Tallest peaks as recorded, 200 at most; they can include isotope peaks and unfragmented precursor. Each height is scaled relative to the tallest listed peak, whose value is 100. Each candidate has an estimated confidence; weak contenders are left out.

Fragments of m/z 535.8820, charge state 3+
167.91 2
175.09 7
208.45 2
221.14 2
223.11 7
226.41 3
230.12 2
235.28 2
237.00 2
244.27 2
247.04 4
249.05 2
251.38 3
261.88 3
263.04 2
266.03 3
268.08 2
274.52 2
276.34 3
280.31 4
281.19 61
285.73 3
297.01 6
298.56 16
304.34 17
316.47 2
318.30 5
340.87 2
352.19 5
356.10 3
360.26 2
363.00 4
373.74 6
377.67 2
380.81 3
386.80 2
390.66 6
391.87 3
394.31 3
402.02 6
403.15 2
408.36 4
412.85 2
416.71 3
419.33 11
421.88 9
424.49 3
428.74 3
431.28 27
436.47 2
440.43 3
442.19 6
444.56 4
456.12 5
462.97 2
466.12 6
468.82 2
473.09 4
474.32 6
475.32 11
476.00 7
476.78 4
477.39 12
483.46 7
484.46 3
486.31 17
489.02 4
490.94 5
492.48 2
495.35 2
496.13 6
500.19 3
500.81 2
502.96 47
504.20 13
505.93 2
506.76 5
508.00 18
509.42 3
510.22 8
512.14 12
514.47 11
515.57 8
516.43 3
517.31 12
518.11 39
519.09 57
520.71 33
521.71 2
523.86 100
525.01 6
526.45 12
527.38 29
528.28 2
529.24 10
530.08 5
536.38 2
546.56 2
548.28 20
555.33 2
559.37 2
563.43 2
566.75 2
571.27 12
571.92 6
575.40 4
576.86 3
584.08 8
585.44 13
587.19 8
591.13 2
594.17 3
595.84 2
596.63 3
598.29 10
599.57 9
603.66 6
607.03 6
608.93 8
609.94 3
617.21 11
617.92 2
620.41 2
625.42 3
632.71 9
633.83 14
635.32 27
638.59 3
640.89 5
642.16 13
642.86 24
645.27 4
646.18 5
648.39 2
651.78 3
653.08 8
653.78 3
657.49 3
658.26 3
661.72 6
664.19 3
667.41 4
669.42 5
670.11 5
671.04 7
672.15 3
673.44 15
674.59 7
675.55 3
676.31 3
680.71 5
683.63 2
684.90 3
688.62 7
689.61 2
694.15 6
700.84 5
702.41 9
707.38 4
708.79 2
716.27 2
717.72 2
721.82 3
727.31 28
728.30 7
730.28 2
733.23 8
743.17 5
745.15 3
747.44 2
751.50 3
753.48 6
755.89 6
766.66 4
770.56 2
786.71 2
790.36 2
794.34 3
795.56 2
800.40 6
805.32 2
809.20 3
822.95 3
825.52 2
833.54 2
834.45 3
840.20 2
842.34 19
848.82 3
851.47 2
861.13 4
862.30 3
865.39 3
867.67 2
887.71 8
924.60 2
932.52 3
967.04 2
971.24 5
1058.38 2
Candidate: RYYDEDESEDER [secure, 99%]
Mass error: +0.9 ppm
Explained intensity: 20%
Bonds covered: 7 of 11
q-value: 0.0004
Fragment annotation:
y2 +ER: 304.34
y3 +D: 419.33
y4 +E: 548.28
y5 +S: 635.32
b4: 598.29
b5 +E: 727.31
b6 +D: 842.34
b6++: 421.88
b7++ +E: 486.31
y5-H2O: 617.21
y7-H2O++: 431.28
b7-H2O++: 477.39
b8-H2O++: 520.71
b9-H2O++: 585.44
b10-H2O++: 642.86
b5 iso1: 728.30

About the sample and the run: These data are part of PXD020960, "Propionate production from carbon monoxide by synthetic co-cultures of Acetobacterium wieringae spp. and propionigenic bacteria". The study covers Acetobacterium wieringae and Anaerotignum neopropionicum DSM 3847. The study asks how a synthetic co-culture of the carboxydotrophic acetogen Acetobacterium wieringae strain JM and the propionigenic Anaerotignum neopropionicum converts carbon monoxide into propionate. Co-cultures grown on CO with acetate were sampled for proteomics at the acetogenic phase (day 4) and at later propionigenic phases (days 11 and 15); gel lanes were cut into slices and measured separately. Sample details: strain: Acetobacterium wieringae strain JM + Anaerotignum neopropionicum DSM 3847; material: cell pellet; treatment: carbon monoxide with 20 mM acetate; medium: basal medium with 1 mM formate, 0.1 g/L yeast extract, 20 mM acetate, CO/N2/CO2 (50:30:20) headspace; time: day 15; extract: SDS lysate, in-gel trypsin digest; fraction: gel slice 1. The proteins had been digested by trypsin. Tandem mass spectra were obtained on LTQ Orbitrap by means of CID fragmentation. Fragment tolerance: 0.5 m/z.